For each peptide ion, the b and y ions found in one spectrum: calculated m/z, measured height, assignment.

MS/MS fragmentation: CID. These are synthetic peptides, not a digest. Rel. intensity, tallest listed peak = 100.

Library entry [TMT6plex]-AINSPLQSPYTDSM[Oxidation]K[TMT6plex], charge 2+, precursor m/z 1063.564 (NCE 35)
301.21 6 b(1)
376.28 15 y(1)
414.29 25 b(2)
528.33 46 b(3)
587.29 21 y(8)++
610.34 52 y(3)
615.37 65 b(4)
712.42 2 b(5)
725.37 8 y(4)
756.38 6 y(11)++
825.50 38 b(6)
826.42 21 y(5)
953.56 94 b(7)
989.48 6 y(6)
1040.59 83 b(8)
1086.53 58 y(7)
1173.57 56 y(8)
1300.71 12 b(10)
1301.62 15 y(9)
1401.76 10 b(11)
1414.71 4 y(10)
1511.76 52 y(11)
1516.78 100 b(12)
1598.79 17 y(12)
1603.82 6 b(13)
1712.84 15 y(13)
1750.85 4 b(14)
1825.92 6 y(14)

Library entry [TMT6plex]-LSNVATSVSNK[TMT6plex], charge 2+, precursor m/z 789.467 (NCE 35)
343.25 25 b(1)
376.28 15 y(1)
430.29 15 b(2)
432.75 2 y(6)++
490.32 15 y(2)
517.81 1 y(8)++
544.33 65 b(3)
577.35 68 y(3)
618.34 2 y(10)++
643.40 72 b(4)
676.42 22 y(4)
714.43 74 b(5)
763.45 58 y(5)
815.48 29 b(6)
864.50 59 y(6)
902.51 18 b(7)
935.54 100 y(7)
1001.58 19 b(8)
1034.60 25 y(8)
1088.61 12 b(9)
1148.65 23 y(9)
1202.66 13 b(10)
1235.68 52 y(10)

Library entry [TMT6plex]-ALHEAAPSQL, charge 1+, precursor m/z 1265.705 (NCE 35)
414.29 7 b(2)
444.25 1 y(4)
551.35 15 b(3)
680.39 38 b(4)
751.43 55 b(5)
822.47 100 b(6)
852.42 7 y(8)
919.52 2 b(7)
965.51 3 y(9)
1006.55 3 b(8)
1134.61 18 b(9)

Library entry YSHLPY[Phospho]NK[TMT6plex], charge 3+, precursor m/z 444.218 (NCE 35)
245.66 7 y(2)++
251.10 8 b(2)
299.65 3 b(5)++
367.18 12 y(3)++
376.28 67 y(1)
388.16 18 b(3)
415.70 100 y(4)++
421.17 95 b(6)++
472.25 19 y(5)++
478.19 25 b(7)++
490.32 74 y(2)
501.25 40 b(4)
540.78 22 y(6)++
584.29 51 y(7)++
598.30 16 b(5)
733.35 6 y(3)
830.40 6 y(4)
841.33 8 b(6)
943.49 1 y(5)

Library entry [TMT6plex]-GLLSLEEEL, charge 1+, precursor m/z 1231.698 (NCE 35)
400.28 9 b(2)
513.36 19 b(3)
600.39 26 b(4)
713.48 23 b(5)
842.52 57 b(6)
971.56 64 b(7)
1100.60 100 b(8)

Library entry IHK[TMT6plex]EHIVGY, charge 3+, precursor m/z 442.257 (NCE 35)
182.08 26 y(1)
239.10 40 y(2)
251.15 7 b(2)
304.71 5 b(3)++
338.17 9 y(3)
369.23 5 b(4)++
437.76 3 b(5)++
451.26 1 y(4)
494.30 39 b(6)++
537.81 24 y(7)++
543.83 100 b(7)++
572.35 87 b(8)++
588.31 1 y(5)
606.34 8 y(8)++
608.41 1 b(3)
717.36 2 y(6)

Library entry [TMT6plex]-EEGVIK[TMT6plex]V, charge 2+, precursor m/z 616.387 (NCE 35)
344.25 2 y(4)++
359.21 26 b(1)
437.28 1 y(6)++
475.34 37 y(2)
488.26 47 b(2)
545.28 26 b(3)
557.85 100 b(6)++
588.43 42 y(3)
644.35 37 b(4)
687.50 9 y(4)
744.52 62 y(5)
757.43 33 b(5)
873.56 45 y(6)